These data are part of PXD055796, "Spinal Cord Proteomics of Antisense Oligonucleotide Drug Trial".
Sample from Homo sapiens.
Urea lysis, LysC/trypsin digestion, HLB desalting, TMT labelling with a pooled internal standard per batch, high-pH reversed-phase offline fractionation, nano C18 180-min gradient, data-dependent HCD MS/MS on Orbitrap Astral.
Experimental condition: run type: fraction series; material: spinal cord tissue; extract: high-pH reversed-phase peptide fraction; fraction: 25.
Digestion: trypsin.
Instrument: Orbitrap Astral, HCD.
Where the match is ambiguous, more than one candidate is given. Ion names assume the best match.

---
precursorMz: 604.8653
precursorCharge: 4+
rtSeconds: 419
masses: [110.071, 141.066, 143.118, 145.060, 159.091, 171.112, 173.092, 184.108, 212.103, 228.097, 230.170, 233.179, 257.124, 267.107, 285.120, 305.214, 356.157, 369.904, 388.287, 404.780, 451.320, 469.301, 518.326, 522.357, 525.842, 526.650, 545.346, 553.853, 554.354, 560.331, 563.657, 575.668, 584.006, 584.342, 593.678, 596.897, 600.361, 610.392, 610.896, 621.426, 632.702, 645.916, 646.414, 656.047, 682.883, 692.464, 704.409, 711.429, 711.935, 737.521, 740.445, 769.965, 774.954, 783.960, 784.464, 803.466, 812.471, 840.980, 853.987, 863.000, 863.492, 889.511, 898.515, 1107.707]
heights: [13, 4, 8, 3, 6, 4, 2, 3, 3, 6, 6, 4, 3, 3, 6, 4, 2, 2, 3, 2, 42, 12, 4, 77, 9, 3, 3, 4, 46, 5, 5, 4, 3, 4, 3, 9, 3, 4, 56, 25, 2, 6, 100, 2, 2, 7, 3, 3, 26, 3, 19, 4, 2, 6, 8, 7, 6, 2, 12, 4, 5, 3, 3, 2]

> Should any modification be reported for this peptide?
Yes. On the peptide: a TMTpro tag on the N-terminus, a TMTpro tag on K1 and a TMTpro tag on K16.

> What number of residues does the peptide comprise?
Residues: 16.

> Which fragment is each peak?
[(451.320, "y(1) +K(+304.21)"), (522.357, "y(2) +A"), (621.426, "y(3) +V"), (692.464, "y(4) +A"), (737.521, "b(1) +(+304.21)-K(+304.21)"), (404.780, "b(2)^2 +A"), (469.301, "b(3)^2 +E"), (525.842, "b(4)^2 +I"), (1107.707, "b(5) +G"), (554.354, "b(5)^2"), (610.896, "b(6)^2 +I"), (646.414, "b(7)^2 +A"), (711.935, "b(8)^2 +M"), (740.445, "b(9)^2 +G"), (783.960, "b(10)^2 +S"), (812.471, "b(11)^2 +G"), (863.000, "b(12)^2 +T"), (898.515, "b(13)^2 +A"), (545.346, "b(5)-H2O^2"), (774.954, "b(10)-H2O^2"), (803.466, "b(11)-H2O^2"), (853.987, "b(12)-H2O^2"), (889.511, "b(13)-H2O^2"), (600.361, "p-H2O^4"), (143.118, "int IG-CO"), (145.060, "int GS"), (171.112, "int IG"), (173.092, "int TA"), (305.214, "cleaved tag"), (784.464, "b(10)^2 isotope")]

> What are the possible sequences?
(+304.21)-K(+304.21)AEIGIAMGSGTAVAK(+304.21)
Probability: 99%

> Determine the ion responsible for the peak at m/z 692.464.
m/z 692.464 is due to y(4), that is, the last 4 residues (AVAK), charge 1+.

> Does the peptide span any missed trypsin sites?
The peptide has 1, after K1.

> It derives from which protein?
Sarcoplasmic/endoplasmic reticulum calcium ATPase 1 (ATP2A1, O14983), residues 713 to 728; the same sequence is also encoded elsewhere (other genes: 2).

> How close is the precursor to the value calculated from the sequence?
Compared with the calculated m/z (604.8658), the error amounts to -0.8 ppm.